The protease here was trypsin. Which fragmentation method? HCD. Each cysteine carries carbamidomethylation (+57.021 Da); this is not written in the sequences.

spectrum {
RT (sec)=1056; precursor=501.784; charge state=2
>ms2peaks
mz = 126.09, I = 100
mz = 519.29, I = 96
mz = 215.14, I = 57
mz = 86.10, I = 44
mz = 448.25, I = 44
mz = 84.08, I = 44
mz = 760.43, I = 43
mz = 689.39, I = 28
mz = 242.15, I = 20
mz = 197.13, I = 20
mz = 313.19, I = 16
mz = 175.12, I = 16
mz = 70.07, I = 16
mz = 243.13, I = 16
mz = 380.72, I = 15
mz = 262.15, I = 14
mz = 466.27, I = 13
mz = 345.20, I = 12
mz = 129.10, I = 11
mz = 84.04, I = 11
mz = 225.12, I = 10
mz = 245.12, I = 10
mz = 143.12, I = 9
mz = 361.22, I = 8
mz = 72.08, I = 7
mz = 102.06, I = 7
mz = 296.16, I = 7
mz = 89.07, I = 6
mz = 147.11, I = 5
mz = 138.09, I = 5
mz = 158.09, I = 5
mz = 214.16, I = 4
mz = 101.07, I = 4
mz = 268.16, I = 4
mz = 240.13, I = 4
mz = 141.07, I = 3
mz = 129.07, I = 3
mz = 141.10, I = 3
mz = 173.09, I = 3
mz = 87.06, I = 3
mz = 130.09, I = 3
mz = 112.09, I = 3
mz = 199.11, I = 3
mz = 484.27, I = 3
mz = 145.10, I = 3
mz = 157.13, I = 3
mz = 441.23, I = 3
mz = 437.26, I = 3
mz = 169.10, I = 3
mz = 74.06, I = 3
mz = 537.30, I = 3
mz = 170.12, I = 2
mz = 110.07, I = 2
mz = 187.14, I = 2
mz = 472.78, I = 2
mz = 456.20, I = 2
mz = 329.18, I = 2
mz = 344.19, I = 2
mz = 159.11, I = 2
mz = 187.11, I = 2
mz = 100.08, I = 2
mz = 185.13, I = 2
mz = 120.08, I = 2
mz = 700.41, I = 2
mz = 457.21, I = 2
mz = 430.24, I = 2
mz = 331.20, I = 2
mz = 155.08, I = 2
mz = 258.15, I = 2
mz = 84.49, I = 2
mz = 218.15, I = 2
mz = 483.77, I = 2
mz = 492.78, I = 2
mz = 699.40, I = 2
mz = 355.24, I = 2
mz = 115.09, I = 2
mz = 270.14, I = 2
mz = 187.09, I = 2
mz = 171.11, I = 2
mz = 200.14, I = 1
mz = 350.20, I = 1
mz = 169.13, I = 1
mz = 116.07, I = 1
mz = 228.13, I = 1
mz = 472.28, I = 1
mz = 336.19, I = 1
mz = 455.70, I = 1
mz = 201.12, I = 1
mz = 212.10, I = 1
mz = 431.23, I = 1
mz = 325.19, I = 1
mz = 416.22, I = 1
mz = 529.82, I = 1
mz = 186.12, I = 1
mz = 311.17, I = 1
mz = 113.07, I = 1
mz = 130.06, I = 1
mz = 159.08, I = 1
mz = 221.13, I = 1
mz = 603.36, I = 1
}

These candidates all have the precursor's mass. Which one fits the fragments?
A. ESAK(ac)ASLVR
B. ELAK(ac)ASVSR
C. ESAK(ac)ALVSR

Option: B; peptide: ELAK(ac)ASVSR.

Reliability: fairly confident
Fragment assignments: {"y1 +R": 175.12, "y2 +S": 262.15, "y3 +V": 361.22, "y4 +S": 448.25, "y5 +A": 519.29, "y6 +K(ac)": 689.39, "y6++": 345.20, "y7 +A": 760.43, "y7++": 380.72, "y8++ +L": 437.26, "b2 +EL": 243.13, "b4 +AK(ac)": 484.27, "y1-NH3": 158.09, "y2-NH3": 245.12, "y3-NH3": 344.19, "y4-H2O": 430.24, "y4-NH3": 431.23, "y6-H2O++": 336.19, "b2-H2O": 225.12, "b3-H2O": 296.16, "b4-H2O": 466.27, "b5-H2O": 537.30, "a1": 102.06, "a2": 215.14, "precursor-H2O++": 492.78, "int AS-H2O": 141.07, "int LA-CO": 157.13, "int AS": 159.08, "int SV-CO": 159.11, "int SV-H2O": 169.10, "int LA": 185.13, "int SV": 187.11, "int AK(ac)-CO": 214.16, "int ASV-H2O": 240.13, "int AK(ac)": 242.15, "int ASV": 258.15, "int K(ac)AS-H2O": 311.17, "int AK(ac)A": 313.19, "int K(ac)AS": 329.18, "int LAK(ac)": 355.24, "V immonium": 72.08, "E-H2O immonium": 84.04, "L/I immonium": 86.10, "R-NH3 immonium": 112.09, "K(ac)-NH3 immonium": 126.09, "K(ac) immonium": 143.12}